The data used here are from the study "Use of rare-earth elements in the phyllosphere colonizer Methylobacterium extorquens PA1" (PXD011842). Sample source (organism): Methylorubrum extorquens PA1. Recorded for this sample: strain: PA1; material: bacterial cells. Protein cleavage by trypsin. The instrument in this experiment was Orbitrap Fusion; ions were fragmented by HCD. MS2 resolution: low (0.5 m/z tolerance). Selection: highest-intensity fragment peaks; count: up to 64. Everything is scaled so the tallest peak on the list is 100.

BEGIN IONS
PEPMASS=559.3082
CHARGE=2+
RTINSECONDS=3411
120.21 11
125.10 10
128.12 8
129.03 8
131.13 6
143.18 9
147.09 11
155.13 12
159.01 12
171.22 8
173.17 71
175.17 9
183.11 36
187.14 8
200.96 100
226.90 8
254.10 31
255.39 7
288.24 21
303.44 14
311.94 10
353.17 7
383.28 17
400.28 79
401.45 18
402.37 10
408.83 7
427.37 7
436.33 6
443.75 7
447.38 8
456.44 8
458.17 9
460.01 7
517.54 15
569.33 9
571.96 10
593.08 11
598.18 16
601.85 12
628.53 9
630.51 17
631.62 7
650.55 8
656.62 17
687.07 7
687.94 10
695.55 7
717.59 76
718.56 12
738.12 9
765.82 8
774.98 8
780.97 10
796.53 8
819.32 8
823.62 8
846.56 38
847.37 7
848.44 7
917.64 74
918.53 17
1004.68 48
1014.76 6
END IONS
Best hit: LSAESLDAALK (0.99)
Mods: none | Formula: C48H84N12O18 | Bonds covered: 7 of 10 | Protein: Formate dehydrogenase subunit gamma (fdh2C, Q84FW3) | Protein positions: 143-153 | Taxon: Methylorubrum extorquens | Order not fixed by the main ion series: A8-K11
Fragment annotation: 402.37 (y4), 517.54 (y5), 630.51 (y6), 717.59 (y7), 846.56 (y8), 917.64 (y9), 1004.68 (y10), 383.28 (b4-H2O), 173.17 (a2), 631.62 (y6 13C), 718.56 (y7 13C), 847.37 (y8 13C), 918.53 (y9 13C)